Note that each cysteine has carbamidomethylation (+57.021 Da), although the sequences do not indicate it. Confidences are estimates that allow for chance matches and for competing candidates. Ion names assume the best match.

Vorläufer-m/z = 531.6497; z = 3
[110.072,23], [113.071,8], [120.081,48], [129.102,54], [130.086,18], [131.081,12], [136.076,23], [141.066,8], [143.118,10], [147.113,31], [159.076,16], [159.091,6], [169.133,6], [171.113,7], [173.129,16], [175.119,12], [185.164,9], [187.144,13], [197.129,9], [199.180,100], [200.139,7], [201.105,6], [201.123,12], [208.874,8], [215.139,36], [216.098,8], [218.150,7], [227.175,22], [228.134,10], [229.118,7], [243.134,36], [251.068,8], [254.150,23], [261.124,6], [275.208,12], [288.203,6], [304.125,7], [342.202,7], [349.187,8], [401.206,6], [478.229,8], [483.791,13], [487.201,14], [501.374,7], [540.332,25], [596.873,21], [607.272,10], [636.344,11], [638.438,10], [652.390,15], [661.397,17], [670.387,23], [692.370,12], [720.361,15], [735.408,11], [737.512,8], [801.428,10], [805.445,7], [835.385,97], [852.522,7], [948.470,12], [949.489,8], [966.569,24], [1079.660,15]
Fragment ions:
147.113 y1
275.208 y2
501.374 y4
638.438 y5
737.512 y6
852.522 y7
966.569 y8
483.791 y8^2
1079.660 y9
540.332 y9^2
596.873 y10^2
661.397 y11^2
159.076 b2
401.206 b4
129.102 y1-H2O
130.086 y1-NH3
652.390 y11-H2O^2
141.066 b2-H2O
254.150 b3-H2O
131.081 a2
110.072 imm H
Candidate sequences:
1. GTIEILNDVHLIKK [secure]
PTMs: none
Elemental formula: C72H125N19O21
Observed mass: 1591.927 Da

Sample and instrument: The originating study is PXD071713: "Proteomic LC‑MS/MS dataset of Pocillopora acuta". Sample organism: Pocillopora acuta. The proteins had been digested by trypsin. Acquired on Q Exactive HF with HCD.